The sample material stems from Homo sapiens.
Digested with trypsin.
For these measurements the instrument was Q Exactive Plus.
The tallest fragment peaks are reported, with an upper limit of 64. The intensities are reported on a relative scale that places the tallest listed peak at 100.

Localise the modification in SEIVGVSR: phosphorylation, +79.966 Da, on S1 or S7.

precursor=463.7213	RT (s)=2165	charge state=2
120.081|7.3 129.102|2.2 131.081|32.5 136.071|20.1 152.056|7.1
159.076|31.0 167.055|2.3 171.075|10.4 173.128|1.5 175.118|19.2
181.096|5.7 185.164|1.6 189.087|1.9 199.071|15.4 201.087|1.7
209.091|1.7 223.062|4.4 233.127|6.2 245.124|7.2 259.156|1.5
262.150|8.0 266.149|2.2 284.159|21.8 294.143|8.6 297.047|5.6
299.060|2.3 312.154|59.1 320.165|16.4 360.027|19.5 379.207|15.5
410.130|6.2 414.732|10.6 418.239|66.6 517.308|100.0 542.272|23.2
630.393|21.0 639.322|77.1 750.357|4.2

S(ph)EIVGVSR, modified at S1. With the modification on S1 there is a fit to y4 at 418.239, y5 at 517.308 and y6 at 630.393; with it on S7 there is not.

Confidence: secure
Annotated peaks:
175.118  y1
199.071  b2-H3PO4
245.124  y2-NH3
259.156  y5++
262.150  y2
297.047  b2
312.154  b3-H3PO4
410.130  b3
414.732  prec-H3PO4++
418.239  y4
517.308  y5
630.393  y6